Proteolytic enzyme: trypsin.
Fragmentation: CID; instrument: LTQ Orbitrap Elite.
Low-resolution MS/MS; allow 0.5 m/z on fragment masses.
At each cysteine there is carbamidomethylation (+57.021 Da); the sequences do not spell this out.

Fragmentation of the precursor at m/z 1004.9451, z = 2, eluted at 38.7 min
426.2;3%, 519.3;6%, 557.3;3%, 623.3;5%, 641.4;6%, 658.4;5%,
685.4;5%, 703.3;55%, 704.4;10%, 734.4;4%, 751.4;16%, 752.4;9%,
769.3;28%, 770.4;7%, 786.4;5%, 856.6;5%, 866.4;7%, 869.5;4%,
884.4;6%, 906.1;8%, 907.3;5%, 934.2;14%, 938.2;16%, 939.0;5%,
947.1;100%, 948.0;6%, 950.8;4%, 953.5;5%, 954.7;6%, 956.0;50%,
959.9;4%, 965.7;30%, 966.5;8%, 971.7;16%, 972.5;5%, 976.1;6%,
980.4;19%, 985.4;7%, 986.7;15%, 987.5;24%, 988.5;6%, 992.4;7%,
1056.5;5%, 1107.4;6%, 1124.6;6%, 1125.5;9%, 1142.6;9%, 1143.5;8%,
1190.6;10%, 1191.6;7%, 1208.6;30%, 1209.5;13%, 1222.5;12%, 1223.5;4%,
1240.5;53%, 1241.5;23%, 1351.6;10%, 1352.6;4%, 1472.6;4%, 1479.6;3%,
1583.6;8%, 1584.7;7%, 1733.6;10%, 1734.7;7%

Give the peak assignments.
y5: 519.3
y7 +PS: 703.3
y8 +T[+79.9663]: 884.4
y9 +T: 985.4
y10 +A: 1056.5
y12 +PS: 1240.5
y15 +SQQ: 1583.6
y17 2+ +VQ: 906.1
b4: 426.2
b6 +SQ: 641.4
b7 +Q: 769.3
b8 +P: 866.4
b9 +S: 953.5
b11 +AT: 1125.5
b17: 1733.6
y7-H2O: 685.4
y8-H3PO4: 786.4
y12-H3PO4: 1142.6
y12-H2O: 1222.5
y13-NH3: 1351.6
y14-NH3: 1479.6
b6-H2O: 623.3
b7-H2O: 751.4
b12-H3PO4: 1208.6
b14-H2O: 1472.6
p-H3PO4 2+: 956.0
y7 13C: 704.4
b7-H2O 13C: 752.4
b7 13C: 770.4
b12-H3PO4 13C: 1209.5
y12 13C: 1241.5
y13-NH3 13C: 1352.6
y15 13C: 1584.7
b17 13C: 1734.7

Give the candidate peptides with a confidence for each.
1. TPVQSQQPSATT[+79.9663]PSGADEK	high

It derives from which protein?
26S proteasome non-ATPase regulatory subunit 2 (Psmd2, Q8VDM4), residues 9 to 27.

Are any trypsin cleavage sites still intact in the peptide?
Missed sites: 0.

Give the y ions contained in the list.
y5, y7, y8, y9, y10, y12, y15 and y17.